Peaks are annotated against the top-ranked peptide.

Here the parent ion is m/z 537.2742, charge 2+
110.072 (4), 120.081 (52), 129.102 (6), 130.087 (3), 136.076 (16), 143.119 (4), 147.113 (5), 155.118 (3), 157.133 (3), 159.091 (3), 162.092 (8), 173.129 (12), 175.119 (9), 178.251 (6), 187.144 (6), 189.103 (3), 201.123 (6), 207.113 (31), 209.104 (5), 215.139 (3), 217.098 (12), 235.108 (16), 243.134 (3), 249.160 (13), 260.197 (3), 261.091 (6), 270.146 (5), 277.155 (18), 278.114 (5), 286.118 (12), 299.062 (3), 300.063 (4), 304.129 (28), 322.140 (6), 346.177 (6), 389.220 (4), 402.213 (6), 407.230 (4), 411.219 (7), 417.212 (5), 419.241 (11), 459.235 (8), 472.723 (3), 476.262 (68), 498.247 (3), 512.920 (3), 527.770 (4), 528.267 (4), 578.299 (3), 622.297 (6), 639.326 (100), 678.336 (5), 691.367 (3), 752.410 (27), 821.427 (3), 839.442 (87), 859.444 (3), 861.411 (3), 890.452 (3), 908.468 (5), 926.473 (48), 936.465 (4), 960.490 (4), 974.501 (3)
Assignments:
  175.119 y1 +R
  419.241 y3 +PF
  476.262 y4 +G
  639.326 y5 +Y
  752.410 y6 +L
  839.442 y7 +S
  926.473 y8 +S
  235.108 b2 +FS
  322.140 b3 +S
  402.213 y3-NH3
  459.235 y4-NH3
  622.297 y5-NH3
  821.427 y7-H2O
  411.219 y7-H2O++
  908.468 y8-H2O
  217.098 b2-H2O
  304.129 b3-H2O
  417.212 b4-H2O
  207.113 a2
  528.267 precursor-H2O++
  173.129 int. SL-CO
  201.123 int. SL
  249.160 int. LY-CO
  277.155 int. LY
  120.081 imm. F
  136.076 imm. Y
Best candidate: FSSLYGPFR (99%)
Modifications: none; Calculated monoisotopic mass: 1072.5342 Da; Precursor error: -0.3 ppm; Backbone bonds with an ion: 7 of 8; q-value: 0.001; Order not shown by the fragments: P7-F8

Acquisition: In terms of species, the sample is from Moorella thermoacetica ATCC 39073. The sample: strain: ATCC 39073. Digestion of the proteins employed trypsin. Acquisition: HCD on Orbitrap Fusion Lumos.